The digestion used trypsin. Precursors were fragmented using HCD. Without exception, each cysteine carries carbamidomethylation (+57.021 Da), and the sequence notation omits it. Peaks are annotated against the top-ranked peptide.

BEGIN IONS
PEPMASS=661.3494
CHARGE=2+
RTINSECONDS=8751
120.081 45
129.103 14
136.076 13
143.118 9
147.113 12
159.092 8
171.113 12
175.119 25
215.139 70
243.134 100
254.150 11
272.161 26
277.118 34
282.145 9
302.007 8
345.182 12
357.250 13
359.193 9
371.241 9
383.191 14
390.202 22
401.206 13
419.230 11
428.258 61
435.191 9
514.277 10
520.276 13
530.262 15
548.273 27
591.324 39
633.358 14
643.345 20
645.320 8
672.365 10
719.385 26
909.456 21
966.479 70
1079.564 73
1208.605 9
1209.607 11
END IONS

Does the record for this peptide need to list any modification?
Yes, the following: oxidation to kynurenine on W5.

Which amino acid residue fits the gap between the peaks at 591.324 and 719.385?
Gap of 128.061 observed, consistent with residue mass 128.059 for glutamine (Q).

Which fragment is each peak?
136.08 = immonium Y, 143.12 = internal LG-CO, 159.09 = immonium W, 171.11 = internal LG, 175.12 = y1, 215.14 = a2, 243.13 = b2, 254.15 = internal GPV, 371.24 = y3, 428.26 = y4, 591.32 = y5, 719.39 = y6, 909.46 = y7, 966.48 = y8, 1079.56 = y9, 1208.61 = y10, 1209.61 = y10 isotope

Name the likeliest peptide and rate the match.
IELGW(kyn)QYGPVR
Confidence in the match: 90%
Next best: -

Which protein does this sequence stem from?
Ryanodine receptor 2 (RYR2, Q92736), residues 898 to 908.

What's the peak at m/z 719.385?
The peak at m/z 719.385 belongs to y6, i.e. the last 6 residues (QYGPVR), charge 1+.

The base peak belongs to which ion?
It is b2 at m/z 243.134: the first 2 residues (IE), charge 1+.

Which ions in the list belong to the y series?
y1, y3, y4, y5, y6, y7, y8, y9 and y10.